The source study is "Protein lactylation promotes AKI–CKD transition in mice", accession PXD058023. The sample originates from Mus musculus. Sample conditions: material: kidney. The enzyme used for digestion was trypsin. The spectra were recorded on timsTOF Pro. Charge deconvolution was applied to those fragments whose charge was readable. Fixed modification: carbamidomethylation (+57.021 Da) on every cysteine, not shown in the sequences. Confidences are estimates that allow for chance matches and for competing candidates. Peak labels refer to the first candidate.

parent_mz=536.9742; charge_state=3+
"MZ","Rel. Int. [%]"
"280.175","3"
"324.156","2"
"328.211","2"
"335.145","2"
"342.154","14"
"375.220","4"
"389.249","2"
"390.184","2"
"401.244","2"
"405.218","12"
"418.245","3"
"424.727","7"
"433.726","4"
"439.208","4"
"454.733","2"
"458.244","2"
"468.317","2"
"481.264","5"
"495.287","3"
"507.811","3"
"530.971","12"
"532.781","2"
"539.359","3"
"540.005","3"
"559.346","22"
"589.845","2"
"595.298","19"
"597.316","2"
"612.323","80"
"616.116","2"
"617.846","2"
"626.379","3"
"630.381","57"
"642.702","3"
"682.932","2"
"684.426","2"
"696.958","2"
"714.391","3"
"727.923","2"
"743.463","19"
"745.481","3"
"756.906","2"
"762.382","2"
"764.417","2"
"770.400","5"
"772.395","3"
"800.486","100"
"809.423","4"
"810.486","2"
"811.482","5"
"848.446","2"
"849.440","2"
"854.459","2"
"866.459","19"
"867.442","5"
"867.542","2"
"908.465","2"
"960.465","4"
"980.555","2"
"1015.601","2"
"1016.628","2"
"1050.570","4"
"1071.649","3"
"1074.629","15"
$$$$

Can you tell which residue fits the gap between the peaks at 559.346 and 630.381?
They sit 71.035 apart, and that matches alanine (A) (residue mass 71.037).

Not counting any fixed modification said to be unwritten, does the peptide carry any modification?
Yes, modified as follows: hydroxyisobutyrylation on K7.

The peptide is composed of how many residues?
It contains 15 residues.

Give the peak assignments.
375.220 [y3] | 559.346 [y5] | 280.175 [y5 2+] | 630.381 [y6] | 743.463 [y7] | 800.486 [y8] | 507.811 [y9 2+] | 1071.649 [y10] | 342.154 [b3] | 439.208 [b4] | 595.298 [b6] | 809.423 [b7] | 405.218 [b7 2+] | 866.459 [b8] | 433.726 [b8 2+] | 1050.570 [b10] | 617.846 [b12 2+] | 727.923 [y14-NH3 2+] | 848.446 [b8-H2O] | 424.727 [b8-H2O 2+] | 481.264 [b9-H2O 2+] | 530.971 [parent-H2O 3+]

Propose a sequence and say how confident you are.
HGFPVGK(hib)GLAIALDK [90%]

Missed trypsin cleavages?
Zero.

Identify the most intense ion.
Ion: y8. m/z: 800.486. Corresponds to the last 8 residues (GLAIALDK), charge 1+.

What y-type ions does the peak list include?
y3, y5, y6, y7, y8, y9 and y10.

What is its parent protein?
Glutathione hydrolase 1 proenzyme (Ggt1, Q60928), residues 165 to 179.